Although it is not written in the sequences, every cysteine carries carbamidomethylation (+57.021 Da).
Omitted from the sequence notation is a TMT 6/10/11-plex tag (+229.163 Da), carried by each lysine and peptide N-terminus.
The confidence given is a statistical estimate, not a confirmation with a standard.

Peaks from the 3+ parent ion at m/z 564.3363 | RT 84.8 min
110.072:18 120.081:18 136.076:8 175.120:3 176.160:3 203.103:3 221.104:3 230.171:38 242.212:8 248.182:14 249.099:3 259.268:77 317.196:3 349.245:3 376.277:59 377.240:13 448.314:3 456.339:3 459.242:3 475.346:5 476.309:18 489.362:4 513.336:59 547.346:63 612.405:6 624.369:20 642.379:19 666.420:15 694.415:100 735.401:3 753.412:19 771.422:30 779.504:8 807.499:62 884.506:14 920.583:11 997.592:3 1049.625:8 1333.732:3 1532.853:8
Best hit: FVAFLIEEHK, probability 99%
PTMs: only the fixed ones; Formula: C76[13C]8H129N15[15N]2O19; Matched intensity: 79%; Bonds covered: 9 of 9; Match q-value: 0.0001; Species: Bacillus subtilis; Neutral mass: 1689.987 Da
Assigned peaks:
mz,ion
376.277,y1
513.336,y2
642.379,y3
771.422,y4
884.506,y5
997.592,y6
377.240,b1
476.309,b2
547.346,b3
694.415,b4
807.499,b5
920.583,b6
1049.625,b7
624.369,y3-18
753.412,y4-18
349.245,a1
448.314,a2
666.420,a4
779.504,a5
110.072,imm. H
120.081,imm. F
230.171,tag ion

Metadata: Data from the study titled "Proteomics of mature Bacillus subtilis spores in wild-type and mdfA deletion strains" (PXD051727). Source species: Bacillus subtilis PY79. Sample conditions: strain: PY79; material: mature spores; extract: high pH reversed-phase peptide fraction; fraction: 6. The peptides come from proteins digested with trypsin. Acquired on Orbitrap Fusion.